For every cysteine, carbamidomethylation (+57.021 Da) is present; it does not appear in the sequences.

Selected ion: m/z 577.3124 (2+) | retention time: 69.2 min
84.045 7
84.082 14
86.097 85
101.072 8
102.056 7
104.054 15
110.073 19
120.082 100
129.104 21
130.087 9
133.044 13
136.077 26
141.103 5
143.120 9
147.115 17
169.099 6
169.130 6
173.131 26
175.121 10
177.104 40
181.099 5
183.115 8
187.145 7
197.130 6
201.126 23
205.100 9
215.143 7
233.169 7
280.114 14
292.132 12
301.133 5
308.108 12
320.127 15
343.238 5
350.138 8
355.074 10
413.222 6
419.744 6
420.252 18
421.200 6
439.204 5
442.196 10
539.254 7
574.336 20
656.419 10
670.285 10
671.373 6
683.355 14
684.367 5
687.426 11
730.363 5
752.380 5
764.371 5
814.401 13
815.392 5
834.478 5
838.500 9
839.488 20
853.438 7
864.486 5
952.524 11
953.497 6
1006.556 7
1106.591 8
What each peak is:
175.121  y1
574.336  y5
687.426  y6
834.478  y7
1006.556  y9
205.100  b2
320.127  b3
177.104  a2
292.132  a3
86.097  imm(L/I)
120.082  imm(F)
Peptide matches:
1) FGDFITLANR (confident)
Mods: none
Calculated monoisotopic mass: 1152.5928 Da
Mass error: +15.1 ppm
Backbone bonds with an ion: 6 of 9
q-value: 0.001
Taxon: Homo sapiens
Order not fixed by the main ion series: T6-N9

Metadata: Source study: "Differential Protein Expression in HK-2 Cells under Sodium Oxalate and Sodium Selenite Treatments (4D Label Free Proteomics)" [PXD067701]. The sample material stems from Homo sapiens. Conditions of this sample: strain: HK-2; material: cells. The peptides result from digestion with trypsin. Which instrument and fragmentation? Q Exactive and HCD.